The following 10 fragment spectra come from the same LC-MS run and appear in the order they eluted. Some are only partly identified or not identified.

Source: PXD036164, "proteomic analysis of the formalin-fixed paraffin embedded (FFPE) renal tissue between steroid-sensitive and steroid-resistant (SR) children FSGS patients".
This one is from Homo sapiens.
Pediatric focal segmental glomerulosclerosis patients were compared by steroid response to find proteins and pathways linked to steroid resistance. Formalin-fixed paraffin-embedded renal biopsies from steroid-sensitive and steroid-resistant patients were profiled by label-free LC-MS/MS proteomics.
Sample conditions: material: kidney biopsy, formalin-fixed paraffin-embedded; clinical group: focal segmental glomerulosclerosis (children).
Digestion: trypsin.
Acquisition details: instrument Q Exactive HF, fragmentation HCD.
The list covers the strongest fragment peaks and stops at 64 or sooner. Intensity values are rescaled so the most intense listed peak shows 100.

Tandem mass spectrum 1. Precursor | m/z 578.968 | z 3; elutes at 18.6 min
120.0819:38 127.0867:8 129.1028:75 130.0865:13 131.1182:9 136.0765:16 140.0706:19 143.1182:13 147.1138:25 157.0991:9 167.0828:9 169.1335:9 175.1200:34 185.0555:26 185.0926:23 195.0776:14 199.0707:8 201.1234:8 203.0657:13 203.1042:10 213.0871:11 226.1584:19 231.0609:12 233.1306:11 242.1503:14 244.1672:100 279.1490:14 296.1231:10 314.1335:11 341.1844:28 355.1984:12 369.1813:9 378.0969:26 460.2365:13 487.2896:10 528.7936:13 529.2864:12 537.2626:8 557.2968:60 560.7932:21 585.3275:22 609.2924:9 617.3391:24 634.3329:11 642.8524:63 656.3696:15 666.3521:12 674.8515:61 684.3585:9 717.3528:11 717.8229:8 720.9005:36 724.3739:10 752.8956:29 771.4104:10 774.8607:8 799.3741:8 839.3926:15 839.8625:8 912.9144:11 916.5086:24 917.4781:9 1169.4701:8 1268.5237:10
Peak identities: 175.1200 = y1, 203.1042 = a2, 213.0871 = b2-H2O, 369.1813 = b4-H2O, 487.2896 = y4, 528.7936 = y9-CH4SO 2+, 560.7932 = y9 2+, 617.3391 = y10 2+, 634.3329 = y5, 642.8524 = y11-CH4SO 2+, 674.8515 = y11 2+, 720.9005 = y13-CH4SO 2+, 724.3739 = y12 2+, 752.8956 = y13 2+
Peptide call: ETGVDLTK[Dimethyl]DNM[Oxidation]ALQR, probability 0.80; or other, probability 0.20

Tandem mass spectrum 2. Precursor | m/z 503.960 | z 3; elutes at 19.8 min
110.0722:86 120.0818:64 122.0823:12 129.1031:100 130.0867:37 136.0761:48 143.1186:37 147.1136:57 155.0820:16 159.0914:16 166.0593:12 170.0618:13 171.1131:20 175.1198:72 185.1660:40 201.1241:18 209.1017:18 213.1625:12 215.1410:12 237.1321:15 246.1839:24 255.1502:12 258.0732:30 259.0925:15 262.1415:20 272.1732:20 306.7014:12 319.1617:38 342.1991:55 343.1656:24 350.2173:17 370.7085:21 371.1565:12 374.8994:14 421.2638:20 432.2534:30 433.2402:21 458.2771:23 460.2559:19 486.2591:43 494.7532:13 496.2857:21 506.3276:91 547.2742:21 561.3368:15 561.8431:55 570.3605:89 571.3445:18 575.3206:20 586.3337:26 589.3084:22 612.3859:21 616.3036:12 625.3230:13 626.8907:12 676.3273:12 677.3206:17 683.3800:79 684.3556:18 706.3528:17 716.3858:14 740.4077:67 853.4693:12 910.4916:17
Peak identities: 175.1198 = y1, 258.0732 = b2, 306.7014 = y5 2+, 343.1656 = a3, 371.1565 = b3, 421.2638 = y7 2+, 506.3276 = y9 2+, 561.8431 = y10-NH3 2+, 570.3605 = y10 2+, 612.3859 = y5, 626.8907 = y11 2+
Peptide call: [Formyl]-DNIQGITKPAIRR, probability 0.85; or other, probability 0.15
Modified residues: formylation on the N-terminus | Calculated monoisotopic mass: 1508.8423 Da | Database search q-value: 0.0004 | Residues the ladder does not order: D1-N2, G5-I6, T7-K8, P9-R12

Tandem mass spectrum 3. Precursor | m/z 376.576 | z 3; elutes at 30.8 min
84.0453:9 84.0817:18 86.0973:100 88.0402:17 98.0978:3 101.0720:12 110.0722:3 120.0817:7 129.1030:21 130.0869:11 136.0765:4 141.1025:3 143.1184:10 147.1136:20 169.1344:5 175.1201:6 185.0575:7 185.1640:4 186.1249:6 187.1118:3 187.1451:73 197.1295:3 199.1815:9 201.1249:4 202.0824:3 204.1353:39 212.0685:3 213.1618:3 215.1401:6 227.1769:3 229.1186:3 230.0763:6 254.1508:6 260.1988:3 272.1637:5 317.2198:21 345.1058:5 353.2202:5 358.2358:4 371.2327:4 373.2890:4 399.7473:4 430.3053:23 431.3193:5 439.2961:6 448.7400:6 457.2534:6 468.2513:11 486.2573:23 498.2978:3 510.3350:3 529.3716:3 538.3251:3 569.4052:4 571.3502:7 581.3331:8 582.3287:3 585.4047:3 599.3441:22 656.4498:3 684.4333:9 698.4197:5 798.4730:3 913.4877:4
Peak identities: 84.0453 = E-H2O immonium, 84.0817 = K-NH3 immonium, 86.0973 = L/I immonium, 88.0402 = D immonium, 129.1030 = y1-H2O, 130.0869 = y1-NH3, 147.1136 = y1, 185.1640 = int(LV-CO), 186.1249 = y2-H2O, 187.1118 = y2-NH3, 199.1815 = int(LL-CO), 201.1249 = int(DL-CO), 204.1353 = y2, 213.1618 = int(LV), 227.1769 = int(LL), 229.1186 = int(DL), 254.1508 = b2-H2O, 272.1637 = b2, 317.2198 = y3, 353.2202 = b3-H2O, 371.2327 = b3, 430.3053 = y4, 468.2513 = b4-H2O, 486.2573 = b4, 529.3716 = y5, 571.3502 = a5, 581.3331 = b5-H2O, 599.3441 = b5, 698.4197 = b6
Peptide call: EK[Methyl]VDLVLLGK, probability 0.65; or E[Methyl]KVDLVLLGK, probability 0.25

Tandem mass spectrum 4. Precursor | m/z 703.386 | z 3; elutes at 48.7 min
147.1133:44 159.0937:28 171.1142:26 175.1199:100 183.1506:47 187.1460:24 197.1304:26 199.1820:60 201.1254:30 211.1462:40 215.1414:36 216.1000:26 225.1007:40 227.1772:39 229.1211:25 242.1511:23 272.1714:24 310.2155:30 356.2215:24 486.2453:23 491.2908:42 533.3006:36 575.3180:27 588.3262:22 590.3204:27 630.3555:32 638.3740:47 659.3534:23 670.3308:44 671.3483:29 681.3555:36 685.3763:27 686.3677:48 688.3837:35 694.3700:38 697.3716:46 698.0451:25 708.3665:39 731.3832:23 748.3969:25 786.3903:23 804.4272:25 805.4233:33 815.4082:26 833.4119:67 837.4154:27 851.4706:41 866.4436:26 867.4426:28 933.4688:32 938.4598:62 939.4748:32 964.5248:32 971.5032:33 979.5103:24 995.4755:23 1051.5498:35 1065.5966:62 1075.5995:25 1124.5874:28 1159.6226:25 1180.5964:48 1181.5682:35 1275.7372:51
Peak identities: 175.1199 = y1, 225.1007 = b2, 491.2908 = int(ITLY), 533.3006 = y8 2+, 575.3180 = y4, 638.3740 = y10 2+, 670.3308 = b6, 697.3716 = parent-H2O 3+, 833.4119 = b7, 851.4706 = y6, 1065.5966 = y8, 1275.7372 = y10
Peptide call: HSQFIGYPITLYLEK[Methyl]ER, probability 0.50; or HSQFIGYPITLYLEKE[Methyl]R, probability 0.20; or HSQFIGYPITLYLE[Methyl]KER, probability 0.15; or other, probability 0.15

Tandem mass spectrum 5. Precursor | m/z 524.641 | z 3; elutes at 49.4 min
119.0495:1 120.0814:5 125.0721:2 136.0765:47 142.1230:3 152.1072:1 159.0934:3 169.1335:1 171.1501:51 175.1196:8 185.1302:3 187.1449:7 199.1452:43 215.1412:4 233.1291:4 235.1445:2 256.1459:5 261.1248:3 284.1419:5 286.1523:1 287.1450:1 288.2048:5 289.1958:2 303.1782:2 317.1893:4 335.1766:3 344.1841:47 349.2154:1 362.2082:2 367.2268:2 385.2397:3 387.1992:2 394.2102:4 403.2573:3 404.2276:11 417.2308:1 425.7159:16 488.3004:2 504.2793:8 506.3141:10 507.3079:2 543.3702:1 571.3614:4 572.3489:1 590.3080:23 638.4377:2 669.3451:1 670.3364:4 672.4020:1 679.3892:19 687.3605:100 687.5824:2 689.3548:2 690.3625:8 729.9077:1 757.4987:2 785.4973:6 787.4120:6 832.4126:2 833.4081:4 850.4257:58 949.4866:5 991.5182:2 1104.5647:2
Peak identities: 120.0814 = F immonium, 159.0934 = W immonium, 175.1196 = y1, 187.1449 = a2, 215.1412 = b2, 288.2048 = y2, 394.2102 = y6 2+, 504.2793 = y4, 679.3892 = y11 2+, 690.3625 = y5, 729.9077 = y12 2+, 757.4987 = a7, 785.4973 = b7, 787.4120 = y6, 991.5182 = y8
Peptide call: LTPK[Dimethyl]IGFPWSEIR, probability 0.40; or other, probability 0.60

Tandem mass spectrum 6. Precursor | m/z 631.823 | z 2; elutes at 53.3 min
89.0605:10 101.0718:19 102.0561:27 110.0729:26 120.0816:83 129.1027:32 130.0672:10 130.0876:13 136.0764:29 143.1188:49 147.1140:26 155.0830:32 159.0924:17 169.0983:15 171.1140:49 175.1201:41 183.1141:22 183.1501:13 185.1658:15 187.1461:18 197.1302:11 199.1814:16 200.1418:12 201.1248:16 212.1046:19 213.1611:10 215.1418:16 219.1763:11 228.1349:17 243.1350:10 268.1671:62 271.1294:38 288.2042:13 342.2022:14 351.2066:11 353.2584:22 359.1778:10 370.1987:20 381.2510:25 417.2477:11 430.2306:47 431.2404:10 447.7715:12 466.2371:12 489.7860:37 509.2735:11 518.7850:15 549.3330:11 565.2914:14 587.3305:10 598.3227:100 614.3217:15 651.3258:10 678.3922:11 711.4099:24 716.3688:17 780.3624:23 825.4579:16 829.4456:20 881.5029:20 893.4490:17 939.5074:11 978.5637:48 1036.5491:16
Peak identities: 102.0561 = E immonium, 175.1201 = y1, 243.1350 = a2, 271.1294 = b2, 342.2022 = a3, 370.1987 = b3, 651.3258 = y5, 780.3624 = y6, 829.4456 = y7-CH4SO, 893.4490 = y7
Peptide call: [Formyl]-IEVIEIM[Oxidation]TDR, probability 0.35; or other, probability 0.65

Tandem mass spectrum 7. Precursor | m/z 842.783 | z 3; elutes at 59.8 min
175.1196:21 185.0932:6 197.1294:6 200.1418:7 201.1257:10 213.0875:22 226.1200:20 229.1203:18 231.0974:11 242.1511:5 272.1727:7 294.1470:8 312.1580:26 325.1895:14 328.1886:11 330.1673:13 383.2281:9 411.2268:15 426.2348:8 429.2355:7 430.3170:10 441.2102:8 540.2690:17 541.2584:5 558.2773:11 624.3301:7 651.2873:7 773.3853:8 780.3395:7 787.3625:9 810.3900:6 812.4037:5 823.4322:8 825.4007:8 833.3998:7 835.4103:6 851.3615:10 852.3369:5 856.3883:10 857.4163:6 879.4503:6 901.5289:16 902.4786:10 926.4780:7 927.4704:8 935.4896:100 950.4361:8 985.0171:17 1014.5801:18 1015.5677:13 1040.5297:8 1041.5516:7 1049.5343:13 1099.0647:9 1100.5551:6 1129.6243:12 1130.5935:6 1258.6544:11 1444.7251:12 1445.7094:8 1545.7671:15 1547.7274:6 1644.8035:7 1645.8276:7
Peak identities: 175.1196 = y1, 197.1294 = int(VP), 213.0875 = b2-H2O, 226.1200 = int(PQ), 231.0974 = b2, 312.1580 = b3-H2O, 328.1886 = int(VVE), 330.1673 = b3, 411.2268 = b4-H2O, 426.2348 = int(PQVT), 429.2355 = b4, 430.3170 = y3, 540.2690 = b5-H2O, 558.2773 = b5, 773.3853 = y13 2+, 926.4780 = y16-H2O 2+, 935.4896 = y16 2+, 985.0171 = y17 2+, 1014.5801 = y9, 1040.5297 = y18-H2O 2+, 1049.5343 = y18 2+, 1099.0647 = y19 2+, 1129.6243 = y10, 1258.6544 = y11, 1444.7251 = y12, 1545.7671 = y13
Peptide call: ETVVEVPQVTWEDIGGLEDVK[Dimethyl]R, probability 0.85; or other, probability 0.15
Modified residues: dimethylation on K21 | Calculated monoisotopic mass: 2525.3013 Da | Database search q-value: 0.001 | Residues the ladder does not order: E1-T2, P7-V9, I14-D19, V20-K21

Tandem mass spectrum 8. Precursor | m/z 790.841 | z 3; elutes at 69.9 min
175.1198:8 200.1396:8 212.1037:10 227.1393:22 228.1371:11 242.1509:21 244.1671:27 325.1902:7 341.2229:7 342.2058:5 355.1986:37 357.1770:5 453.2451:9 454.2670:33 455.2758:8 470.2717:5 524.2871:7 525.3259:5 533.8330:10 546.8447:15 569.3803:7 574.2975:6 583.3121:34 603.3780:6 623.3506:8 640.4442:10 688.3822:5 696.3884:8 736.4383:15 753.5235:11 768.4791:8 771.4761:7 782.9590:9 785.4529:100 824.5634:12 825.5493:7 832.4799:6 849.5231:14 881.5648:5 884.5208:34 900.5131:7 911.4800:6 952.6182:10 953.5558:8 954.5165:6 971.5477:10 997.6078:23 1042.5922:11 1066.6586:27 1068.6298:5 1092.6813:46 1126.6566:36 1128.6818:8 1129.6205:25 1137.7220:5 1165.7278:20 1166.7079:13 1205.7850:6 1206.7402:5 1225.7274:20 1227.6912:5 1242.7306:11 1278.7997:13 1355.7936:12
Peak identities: 227.1393 = y2-NH3, 244.1671 = y2, 453.2451 = int(PNIQ), 525.3259 = b11-NH3 2+, 533.8330 = b11 2+, 546.8447 = y10 2+, 603.3780 = y11 2+, 623.3506 = int(PNIQAV), 640.4442 = b6, 753.5235 = b7, 824.5634 = b8, 881.5648 = y8, 952.6182 = b9, 1066.6586 = b11, 1092.6813 = y10, 1165.7278 = b12, 1205.7850 = y11, 1278.7997 = b13
Peptide call: LLGK[Dimethyl]VTIAQGGVLPNIQAVLLPK, probability 0.35; or other, probability 0.65

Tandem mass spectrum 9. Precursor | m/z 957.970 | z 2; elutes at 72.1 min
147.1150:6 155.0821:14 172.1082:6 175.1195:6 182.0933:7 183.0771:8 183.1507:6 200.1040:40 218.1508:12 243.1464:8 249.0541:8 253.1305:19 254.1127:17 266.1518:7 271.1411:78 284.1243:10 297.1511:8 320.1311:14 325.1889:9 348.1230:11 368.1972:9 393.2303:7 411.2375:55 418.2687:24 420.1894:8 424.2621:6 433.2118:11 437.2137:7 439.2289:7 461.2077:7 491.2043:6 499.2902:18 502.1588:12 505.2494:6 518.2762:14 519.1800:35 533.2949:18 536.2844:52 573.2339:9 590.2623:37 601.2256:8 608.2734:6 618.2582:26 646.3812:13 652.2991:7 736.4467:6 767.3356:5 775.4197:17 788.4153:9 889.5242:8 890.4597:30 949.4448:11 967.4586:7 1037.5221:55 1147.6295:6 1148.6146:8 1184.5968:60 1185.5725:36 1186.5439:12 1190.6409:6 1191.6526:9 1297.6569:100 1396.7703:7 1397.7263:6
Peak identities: 147.1150 = y1, 172.1082 = a2, 182.0933 = b2-H2O, 183.0771 = b2-NH3, 200.1040 = b2, 218.1508 = y2, 243.1464 = a3, 249.0541 = int(PC[Trioxidation]), 253.1305 = b3-H2O, 254.1127 = b3-NH3, 271.1411 = b3, 348.1230 = int(PC[Trioxidation]V), 368.1972 = b4, 418.2687 = y4, 437.2137 = y8-NH3 2+, 461.2077 = int(PC[Trioxidation]VL), 502.1588 = b5-NH3, 533.2949 = y5, 590.2623 = a6, 601.2256 = b6-NH3, 608.2734 = int(PC[Trioxidation]VLF), 618.2582 = b6, 646.3812 = y6, 775.4197 = y7, 890.4597 = y8, 949.4448 = parent-NH3 2+, 1037.5221 = y9, 1184.5968 = y10
Peptide call: QAAPC[Trioxidation]VLFFDELDSIAK, probability 0.90
Modified residues: trioxidation on C5 | Calculated monoisotopic mass: 1913.9081 Da | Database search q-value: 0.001 | Residues the ladder does not order: Q1-A2, C5-V6, S14-I15

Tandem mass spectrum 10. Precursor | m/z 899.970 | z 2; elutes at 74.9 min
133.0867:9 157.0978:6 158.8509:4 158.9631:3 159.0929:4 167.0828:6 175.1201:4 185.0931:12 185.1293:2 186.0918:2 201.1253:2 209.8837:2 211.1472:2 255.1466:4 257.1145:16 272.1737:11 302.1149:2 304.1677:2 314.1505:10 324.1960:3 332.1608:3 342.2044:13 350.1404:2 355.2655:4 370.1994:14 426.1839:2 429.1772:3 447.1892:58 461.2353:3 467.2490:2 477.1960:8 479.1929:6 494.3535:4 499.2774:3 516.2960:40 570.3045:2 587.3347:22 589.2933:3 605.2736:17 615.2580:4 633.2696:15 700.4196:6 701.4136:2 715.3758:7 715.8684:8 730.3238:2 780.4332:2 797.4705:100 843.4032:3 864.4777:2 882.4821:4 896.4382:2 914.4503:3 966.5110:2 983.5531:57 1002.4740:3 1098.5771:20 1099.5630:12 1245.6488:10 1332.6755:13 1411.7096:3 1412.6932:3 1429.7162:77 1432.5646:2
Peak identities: 157.0978 = int(PS-CO), 159.0929 = W immonium, 167.0828 = int(PS-H2O), 175.1201 = y1, 185.0931 = int(PS), 185.1293 = int(IA), 211.1472 = int(IP), 255.1466 = y2-NH3, 257.1145 = b2, 272.1737 = y2, 302.1149 = int(DW), 314.1505 = int(PSF-H2O), 332.1608 = int(PSF), 342.2044 = a3, 370.1994 = b3, 447.1892 = int(PSFD), 467.2490 = b4, 516.2960 = y4, 570.3045 = y5-NH3, 587.3347 = y5, 633.2696 = int(PSFDW), 700.4196 = y6, 715.3758 = y12 2+, 730.3238 = int(PSFDWP), 797.4705 = y7, 983.5531 = y8, 1098.5771 = y9, 1245.6488 = y10, 1332.6755 = y11, 1411.7096 = y12-H2O, 1412.6932 = y12-NH3
Peptide call: [Formyl]-IDIPSFDWPIAPFPR, probability 0.85; or other, probability 0.15
Modified residues: formylation on the N-terminus | Calculated monoisotopic mass: 1797.9090 Da | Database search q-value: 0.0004 | Residues the ladder does not order: I1-D2, P12-F13